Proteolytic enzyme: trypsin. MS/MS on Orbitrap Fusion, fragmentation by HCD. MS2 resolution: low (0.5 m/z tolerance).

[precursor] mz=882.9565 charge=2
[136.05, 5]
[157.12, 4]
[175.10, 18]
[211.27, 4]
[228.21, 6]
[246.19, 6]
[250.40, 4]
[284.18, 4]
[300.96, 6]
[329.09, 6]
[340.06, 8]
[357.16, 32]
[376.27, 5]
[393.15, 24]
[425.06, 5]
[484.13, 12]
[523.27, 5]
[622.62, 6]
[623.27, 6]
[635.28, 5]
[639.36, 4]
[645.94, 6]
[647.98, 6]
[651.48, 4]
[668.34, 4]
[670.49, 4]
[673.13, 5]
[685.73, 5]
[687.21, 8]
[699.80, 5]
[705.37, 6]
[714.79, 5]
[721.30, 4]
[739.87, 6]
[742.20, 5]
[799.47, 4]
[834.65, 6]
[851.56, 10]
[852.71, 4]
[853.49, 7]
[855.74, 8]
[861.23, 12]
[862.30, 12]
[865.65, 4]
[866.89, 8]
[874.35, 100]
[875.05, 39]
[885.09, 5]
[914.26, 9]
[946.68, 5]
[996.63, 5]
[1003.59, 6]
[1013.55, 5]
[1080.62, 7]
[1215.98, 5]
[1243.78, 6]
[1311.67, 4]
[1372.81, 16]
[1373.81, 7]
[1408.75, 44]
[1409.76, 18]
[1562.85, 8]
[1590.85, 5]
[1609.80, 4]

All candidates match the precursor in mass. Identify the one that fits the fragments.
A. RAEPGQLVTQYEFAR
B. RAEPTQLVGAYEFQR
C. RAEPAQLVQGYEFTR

A
Number of matched b and y ions: 19 for A, 7 for B and 7 for C.

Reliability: very strong
Interpreted peaks:
136.05  imm Y
157.12  y1-H2O
175.10  y1
211.27  b2-NH3
246.19  y2
329.09  a3
340.06  b3-NH3
357.16  b3
376.27  y3-NH3
393.15  y3
639.36  b6
668.34  y5-NH3
687.21  b12(2+)
851.56  b8
852.71  b8+i
874.35  prec-H2O(2+)
914.26  y7
996.63  y8-NH3
1013.55  y8
1080.62  b10
1243.78  b11
1311.67  y11
1372.81  b12
1373.81  b12+i
1408.75  y12
1409.76  y12+i
1562.85  a14